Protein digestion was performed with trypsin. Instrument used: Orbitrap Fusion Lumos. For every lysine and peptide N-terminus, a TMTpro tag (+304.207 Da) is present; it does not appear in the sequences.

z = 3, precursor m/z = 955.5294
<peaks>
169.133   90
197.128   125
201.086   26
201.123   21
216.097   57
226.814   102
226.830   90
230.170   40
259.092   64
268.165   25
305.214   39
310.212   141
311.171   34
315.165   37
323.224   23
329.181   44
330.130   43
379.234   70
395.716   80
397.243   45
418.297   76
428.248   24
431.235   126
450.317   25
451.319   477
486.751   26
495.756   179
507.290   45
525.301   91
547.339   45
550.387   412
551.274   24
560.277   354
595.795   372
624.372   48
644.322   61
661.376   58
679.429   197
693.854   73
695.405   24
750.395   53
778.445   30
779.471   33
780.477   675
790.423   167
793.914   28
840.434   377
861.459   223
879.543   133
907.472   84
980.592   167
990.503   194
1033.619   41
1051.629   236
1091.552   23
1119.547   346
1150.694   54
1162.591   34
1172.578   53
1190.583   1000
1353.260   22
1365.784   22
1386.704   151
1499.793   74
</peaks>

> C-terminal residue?
Lysine [K].

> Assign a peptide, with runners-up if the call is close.
IENEAEEAPVLSQVATVTEVK
Confidence: firm
Alternative assignments: none close

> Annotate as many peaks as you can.
169.13 = int. PV-CO, 197.13 = int. PV, 201.09 = int. EA, 201.12 = int. LS, 216.10 = int. SQ, 259.09 = int. EE, 268.17 = int. APV, 305.21 = whole tag, 310.21 = int. PVL, 311.17 = int. LSQ-H2O, 315.17 = int. SQV, 329.18 = int. LSQ, 330.13 = int. EAE, 397.24 = int. PVLS, 418.30 = b1, 428.25 = int. VLSQ, 451.32 = y1, 525.30 = int. PVLSQ, 547.34 = b2, 550.39 = y2, 624.37 = int. PVLSQV, 661.38 = b3, 679.43 = y3, 780.48 = y4, 790.42 = b4, 861.46 = b5, 879.54 = y5, 980.59 = y6, 990.50 = b6, 1033.62 = y7-H2O, 1051.63 = y7, 1091.55 = a7, 1119.55 = b7, 1150.69 = y8, 1162.59 = a8, 1172.58 = b8-H2O, 1190.58 = b8, 1365.78 = y10, 1386.70 = b10, 1499.79 = b11

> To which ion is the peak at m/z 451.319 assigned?
The ion observed at m/z 451.319 is y1. It represents the last residue (K), charge 1+.

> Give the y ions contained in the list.
y1, y2, y3, y4, y5, y6, y7, y8 and y10.